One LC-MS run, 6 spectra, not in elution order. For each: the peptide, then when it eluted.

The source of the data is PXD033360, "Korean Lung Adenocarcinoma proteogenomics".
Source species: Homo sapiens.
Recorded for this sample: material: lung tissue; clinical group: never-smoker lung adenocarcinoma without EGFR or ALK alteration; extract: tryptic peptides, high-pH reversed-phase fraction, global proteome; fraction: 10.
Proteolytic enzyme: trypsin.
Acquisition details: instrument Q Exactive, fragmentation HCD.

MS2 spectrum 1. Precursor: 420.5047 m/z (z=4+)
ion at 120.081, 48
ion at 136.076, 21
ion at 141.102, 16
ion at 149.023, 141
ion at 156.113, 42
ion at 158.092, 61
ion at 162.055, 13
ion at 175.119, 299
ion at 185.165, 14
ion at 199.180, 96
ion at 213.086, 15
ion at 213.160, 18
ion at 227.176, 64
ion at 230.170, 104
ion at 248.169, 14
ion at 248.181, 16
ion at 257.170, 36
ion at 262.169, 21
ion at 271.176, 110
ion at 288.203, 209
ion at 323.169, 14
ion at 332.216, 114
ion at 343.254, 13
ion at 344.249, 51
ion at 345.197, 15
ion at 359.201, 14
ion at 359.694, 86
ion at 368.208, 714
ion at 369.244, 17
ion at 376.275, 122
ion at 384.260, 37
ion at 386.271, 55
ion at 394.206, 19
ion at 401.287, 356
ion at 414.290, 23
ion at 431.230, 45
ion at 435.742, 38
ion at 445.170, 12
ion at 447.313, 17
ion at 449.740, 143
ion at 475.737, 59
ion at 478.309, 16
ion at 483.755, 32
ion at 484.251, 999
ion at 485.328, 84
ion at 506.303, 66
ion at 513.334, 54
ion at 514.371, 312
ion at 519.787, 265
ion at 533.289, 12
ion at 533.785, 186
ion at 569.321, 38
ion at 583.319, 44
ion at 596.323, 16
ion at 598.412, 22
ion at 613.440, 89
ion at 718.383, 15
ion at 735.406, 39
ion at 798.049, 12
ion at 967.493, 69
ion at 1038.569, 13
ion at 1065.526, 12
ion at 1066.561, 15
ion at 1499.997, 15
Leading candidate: (+229.16)-RHPDYS(-18.01)VVLLLR
Estimated confidence: good
Peak assignments: 175.12 y1 | 288.20 y2 | 401.29 y3 | 514.37 y4 | 613.44 y5 | 386.27 b1 | 262.17 b2++ | 735.41 b4 | 368.21 b4++ | 449.74 b5++ | 967.49 b6 | 484.25 b6++ | 323.17 b6+++ | 1066.56 b7 | 533.79 b7++ | 583.32 b8++ | 158.09 y1-NH3 | 271.18 y2-NH3 | 384.26 y3-NH3 | 506.30 b2-NH3 | 718.38 b4-NH3 | 359.20 b4-H2O++ | 359.69 b4-NH3++ | 475.74 b6-NH3++ | 1038.57 a7 | 185.17 VL-CO internal | 199.18 LL-CO internal | 213.09 PD internal | 213.16 VL internal | 227.18 LL internal | 431.23 YS(-18.01)VV internal | 445.17 PDYS(-18.01) internal | 136.08 Imm-Y | 230.17 intact tag
RT (min): 143.4

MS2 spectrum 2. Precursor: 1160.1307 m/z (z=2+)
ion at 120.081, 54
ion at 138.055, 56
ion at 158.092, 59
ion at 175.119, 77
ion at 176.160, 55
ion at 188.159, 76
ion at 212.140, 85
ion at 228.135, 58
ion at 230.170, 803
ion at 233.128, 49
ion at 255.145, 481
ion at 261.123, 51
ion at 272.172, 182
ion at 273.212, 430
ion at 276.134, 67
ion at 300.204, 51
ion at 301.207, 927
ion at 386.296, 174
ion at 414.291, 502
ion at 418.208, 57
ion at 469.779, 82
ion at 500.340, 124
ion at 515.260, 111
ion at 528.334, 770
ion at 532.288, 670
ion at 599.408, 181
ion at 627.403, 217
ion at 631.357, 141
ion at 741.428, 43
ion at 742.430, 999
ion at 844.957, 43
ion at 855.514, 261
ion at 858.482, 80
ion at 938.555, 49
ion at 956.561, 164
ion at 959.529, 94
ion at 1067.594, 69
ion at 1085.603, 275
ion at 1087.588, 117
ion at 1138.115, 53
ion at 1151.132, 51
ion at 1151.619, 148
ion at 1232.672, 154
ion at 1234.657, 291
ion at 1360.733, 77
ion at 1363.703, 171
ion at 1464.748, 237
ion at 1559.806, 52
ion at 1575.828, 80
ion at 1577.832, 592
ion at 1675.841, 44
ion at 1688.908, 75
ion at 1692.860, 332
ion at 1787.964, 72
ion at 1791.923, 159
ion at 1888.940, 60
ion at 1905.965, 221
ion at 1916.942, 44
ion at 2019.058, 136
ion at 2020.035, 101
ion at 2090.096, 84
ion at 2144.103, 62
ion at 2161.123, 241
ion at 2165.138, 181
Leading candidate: (+229.16)-ALNVDLTEFQTNLVPYPR
Estimated confidence: firm
Peak assignments: 175.12 y1 | 272.17 y2 | 532.29 y4 | 631.36 y5 | 858.48 y7 | 959.53 y8 | 1087.59 y9 | 1234.66 y10 | 1363.70 y11 | 1464.75 y12 | 1577.83 y13 | 1692.86 y14 | 1791.92 y15 | 1905.97 y16 | 2019.06 y17 | 301.21 b1 | 414.29 b2 | 528.33 b3 | 627.40 b4 | 742.43 b5 | 855.51 b6 | 956.56 b7 | 1085.60 b8 | 1232.67 b9 | 1360.73 b10 | 1575.83 b12 | 1688.91 b13 | 1787.96 b14 | 158.09 y1-NH3 | 255.15 y2-NH3 | 418.21 y3-NH3 | 515.26 y4-NH3 | 1675.84 y14-NH3 | 1888.94 y16-NH3 | 938.56 b7-H2O | 1067.59 b8-H2O | 273.21 a1 | 386.30 a2 | 500.34 a3 | 599.41 a4 | 1151.13 parent-H2O++ | 1151.62 parent-NH3++ | 228.14 LN internal | 233.13 PY-CO internal | 261.12 PY internal | 276.13 FQ internal | 120.08 Imm-F | 230.17 intact tag
RT (min): 172.9

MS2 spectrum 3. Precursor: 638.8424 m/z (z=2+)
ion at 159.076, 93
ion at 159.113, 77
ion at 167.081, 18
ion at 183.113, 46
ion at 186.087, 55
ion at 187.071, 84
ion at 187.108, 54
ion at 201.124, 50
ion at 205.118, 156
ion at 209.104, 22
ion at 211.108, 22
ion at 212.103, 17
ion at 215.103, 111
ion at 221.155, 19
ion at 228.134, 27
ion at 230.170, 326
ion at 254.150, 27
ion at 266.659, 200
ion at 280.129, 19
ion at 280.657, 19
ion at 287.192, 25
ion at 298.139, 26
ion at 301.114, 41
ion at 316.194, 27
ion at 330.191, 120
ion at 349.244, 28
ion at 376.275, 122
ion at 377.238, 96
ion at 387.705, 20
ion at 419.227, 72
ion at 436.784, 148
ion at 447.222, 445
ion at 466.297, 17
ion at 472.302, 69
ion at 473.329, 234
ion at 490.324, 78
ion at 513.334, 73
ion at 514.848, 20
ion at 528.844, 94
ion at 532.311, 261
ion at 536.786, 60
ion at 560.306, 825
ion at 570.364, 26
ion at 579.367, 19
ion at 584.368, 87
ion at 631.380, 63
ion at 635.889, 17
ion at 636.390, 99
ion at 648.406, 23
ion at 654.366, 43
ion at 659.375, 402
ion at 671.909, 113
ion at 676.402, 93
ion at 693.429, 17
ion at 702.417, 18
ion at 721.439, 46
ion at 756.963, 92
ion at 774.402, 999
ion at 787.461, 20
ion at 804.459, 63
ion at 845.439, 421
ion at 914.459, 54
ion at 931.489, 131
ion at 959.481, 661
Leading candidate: (+229.16)-GC(+57.02)IVDANLSV
Estimated confidence: firm
Peak assignments: 205.12 y2 | 287.19 b1 | 447.22 b2 | 560.31 b3 | 659.38 b4 | 774.40 b5 | 845.44 b6 | 959.48 b7 | 187.11 y2-H2O | 419.23 a2 | 532.31 a3 | 631.38 a4 | 931.49 a7 | 159.08 DA-CO internal | 183.11 LS-H2O internal | 186.09 AN internal | 187.07 DA internal | 201.12 LS internal | 215.10 VD internal | 228.13 NL internal | 301.11 DAN internal | 230.17 intact tag
RT (min): 158.0

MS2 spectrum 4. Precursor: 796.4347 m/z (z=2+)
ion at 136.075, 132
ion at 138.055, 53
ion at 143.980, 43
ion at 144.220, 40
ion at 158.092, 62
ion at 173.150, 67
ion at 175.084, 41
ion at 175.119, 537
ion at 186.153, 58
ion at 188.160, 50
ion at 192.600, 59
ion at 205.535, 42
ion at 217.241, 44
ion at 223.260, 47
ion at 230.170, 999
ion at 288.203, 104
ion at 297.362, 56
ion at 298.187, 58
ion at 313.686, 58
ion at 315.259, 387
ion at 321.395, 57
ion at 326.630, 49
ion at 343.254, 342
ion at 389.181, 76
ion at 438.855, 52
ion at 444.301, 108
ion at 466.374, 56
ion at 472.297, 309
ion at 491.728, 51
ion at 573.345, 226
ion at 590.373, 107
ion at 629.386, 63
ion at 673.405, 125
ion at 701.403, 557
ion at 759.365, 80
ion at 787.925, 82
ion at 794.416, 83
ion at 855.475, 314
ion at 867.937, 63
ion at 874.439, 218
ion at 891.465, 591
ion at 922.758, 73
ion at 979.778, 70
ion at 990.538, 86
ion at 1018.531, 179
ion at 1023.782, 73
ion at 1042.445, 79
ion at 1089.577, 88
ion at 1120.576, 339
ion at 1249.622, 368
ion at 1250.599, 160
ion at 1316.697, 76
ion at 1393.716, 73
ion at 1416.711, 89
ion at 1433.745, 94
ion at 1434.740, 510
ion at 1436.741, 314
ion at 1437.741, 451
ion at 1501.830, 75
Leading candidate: (+229.16)-IQ(+0.98)TQPGYANTLR
Estimated confidence: firm
Peak assignments: 175.12 y1 | 288.20 y2 | 794.42 y7 | 891.47 y8 | 1120.58 y10 | 1249.62 y11 | 343.25 b1 | 472.30 b2 | 573.35 b3 | 701.40 b4 | 855.48 b6 | 1018.53 b7 | 1089.58 b8 | 158.09 y1-NH3 | 874.44 y8-NH3 | 315.26 a1 | 444.30 a2 | 673.41 a4 | 787.93 parent-NH3++ | 389.18 PGYA internal | 136.08 Imm-Y | 230.17 intact tag
RT (min): 121.1

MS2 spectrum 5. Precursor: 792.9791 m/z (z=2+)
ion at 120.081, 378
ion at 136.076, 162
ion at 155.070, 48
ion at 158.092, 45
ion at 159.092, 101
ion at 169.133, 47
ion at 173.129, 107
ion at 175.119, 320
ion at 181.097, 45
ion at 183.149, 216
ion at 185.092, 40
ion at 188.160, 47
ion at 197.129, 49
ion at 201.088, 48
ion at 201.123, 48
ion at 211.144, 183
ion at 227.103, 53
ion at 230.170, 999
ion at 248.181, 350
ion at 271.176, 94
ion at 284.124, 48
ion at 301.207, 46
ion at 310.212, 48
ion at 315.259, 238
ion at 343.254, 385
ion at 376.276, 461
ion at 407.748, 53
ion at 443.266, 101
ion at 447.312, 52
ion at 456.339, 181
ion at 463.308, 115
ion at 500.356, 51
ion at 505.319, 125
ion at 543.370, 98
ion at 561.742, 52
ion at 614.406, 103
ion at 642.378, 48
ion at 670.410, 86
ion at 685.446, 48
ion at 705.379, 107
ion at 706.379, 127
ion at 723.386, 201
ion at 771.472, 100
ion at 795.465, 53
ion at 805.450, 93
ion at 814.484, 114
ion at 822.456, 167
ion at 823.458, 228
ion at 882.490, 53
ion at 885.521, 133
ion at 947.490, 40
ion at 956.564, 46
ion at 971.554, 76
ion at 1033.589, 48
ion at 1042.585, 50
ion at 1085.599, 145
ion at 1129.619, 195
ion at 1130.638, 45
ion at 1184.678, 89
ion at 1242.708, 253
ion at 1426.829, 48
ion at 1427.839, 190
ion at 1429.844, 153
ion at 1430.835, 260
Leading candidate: (+229.16)-LLSAAEAAEVILR
Estimated confidence: firm
Peak assignments: 175.12 y1 | 500.36 y4 | 771.47 y7 | 971.55 y9 | 1042.59 y10 | 1129.62 y11 | 1242.71 y12 | 343.25 b1 | 456.34 b2 | 543.37 b3 | 614.41 b4 | 685.45 b5 | 814.48 b6 | 885.52 b7 | 956.56 b8 | 1085.60 b9 | 1184.68 b10 | 158.09 y1-NH3 | 271.18 y2-NH3 | 315.26 a1 | 230.17 intact tag
RT (min): 174.2

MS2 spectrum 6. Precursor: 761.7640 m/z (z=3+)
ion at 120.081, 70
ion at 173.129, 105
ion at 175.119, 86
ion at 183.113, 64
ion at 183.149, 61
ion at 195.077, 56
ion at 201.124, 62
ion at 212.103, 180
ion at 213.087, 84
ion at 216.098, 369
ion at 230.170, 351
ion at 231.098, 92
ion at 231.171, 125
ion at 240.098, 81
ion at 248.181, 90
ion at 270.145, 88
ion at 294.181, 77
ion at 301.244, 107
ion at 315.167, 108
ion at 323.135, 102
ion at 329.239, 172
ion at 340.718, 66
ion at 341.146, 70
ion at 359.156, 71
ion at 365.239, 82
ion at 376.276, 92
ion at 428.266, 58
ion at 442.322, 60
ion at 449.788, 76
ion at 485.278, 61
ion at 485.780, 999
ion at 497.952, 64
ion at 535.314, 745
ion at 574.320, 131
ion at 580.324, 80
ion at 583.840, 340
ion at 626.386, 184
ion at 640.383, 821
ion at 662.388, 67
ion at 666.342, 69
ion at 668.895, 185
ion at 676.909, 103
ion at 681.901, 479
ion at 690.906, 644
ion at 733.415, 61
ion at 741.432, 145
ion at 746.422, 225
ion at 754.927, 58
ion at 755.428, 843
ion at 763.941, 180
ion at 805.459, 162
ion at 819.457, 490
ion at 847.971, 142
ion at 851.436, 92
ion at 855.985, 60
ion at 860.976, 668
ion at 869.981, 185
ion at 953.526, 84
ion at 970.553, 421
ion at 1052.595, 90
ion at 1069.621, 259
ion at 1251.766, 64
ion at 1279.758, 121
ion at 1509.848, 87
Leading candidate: (+229.16)-VALRGEDVPLTEQTVSQVL
Estimated confidence: firm
Peak assignments: 231.17 y2 | 329.24 b1 | 428.27 b6++ | 970.55 b7 | 485.78 b7++ | 1069.62 b8 | 535.31 b8++ | 583.84 b9++ | 1279.76 b10 | 640.38 b10++ | 690.91 b11++ | 1509.85 b12 | 755.43 b12++ | 819.46 b13++ | 869.98 b14++ | 953.53 b7-NH3 | 1052.60 b8-NH3 | 681.90 b11-H2O++ | 746.42 b12-H2O++ | 860.98 b14-H2O++ | 301.24 a1 | 1251.77 a10 | 173.13 TV-CO internal | 183.11 TV-H2O internal | 201.12 TV internal | 213.09 TE-H2O internal | 216.10 SQ internal | 231.10 TE internal | 315.17 VSQ internal | 341.15 TEQ-H2O internal | 359.16 TEQ internal | 230.17 intact tag
RT (min): 163.0